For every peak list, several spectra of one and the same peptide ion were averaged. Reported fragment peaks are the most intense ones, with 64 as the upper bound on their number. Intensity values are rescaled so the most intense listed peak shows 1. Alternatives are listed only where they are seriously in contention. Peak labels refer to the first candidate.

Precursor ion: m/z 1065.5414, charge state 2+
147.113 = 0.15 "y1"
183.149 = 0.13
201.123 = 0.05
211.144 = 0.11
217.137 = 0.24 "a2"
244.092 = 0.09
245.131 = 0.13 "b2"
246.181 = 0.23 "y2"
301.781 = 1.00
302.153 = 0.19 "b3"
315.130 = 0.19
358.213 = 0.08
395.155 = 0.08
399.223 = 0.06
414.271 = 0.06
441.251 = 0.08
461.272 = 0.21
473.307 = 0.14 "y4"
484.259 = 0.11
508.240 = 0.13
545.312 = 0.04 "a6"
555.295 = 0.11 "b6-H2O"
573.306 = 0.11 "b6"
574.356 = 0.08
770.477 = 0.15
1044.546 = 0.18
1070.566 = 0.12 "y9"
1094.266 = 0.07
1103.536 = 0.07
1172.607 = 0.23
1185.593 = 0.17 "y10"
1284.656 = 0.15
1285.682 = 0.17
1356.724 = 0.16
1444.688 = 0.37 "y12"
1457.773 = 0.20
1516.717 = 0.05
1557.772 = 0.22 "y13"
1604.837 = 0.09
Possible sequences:
#1 MLGASLLC[Carbamidomethyl]VDSHEMINIVK, probability 99%
Elemental formula: C91H156N24O28S3
Monoisotopic mass: 2129.0683 Da
Intensity explained: 36%
Protein match: Probable pyridine nucleotide-disulfide oxidoreductase RclA (rclA, P77212)
Taxon: Escherichia coli
Stretches of unproven order: M1-L2, A4-L6, C8-V9, S11-I15, N16-I17

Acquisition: This sample is of Escherichia coli origin. MS2 fragmentation method: HCD.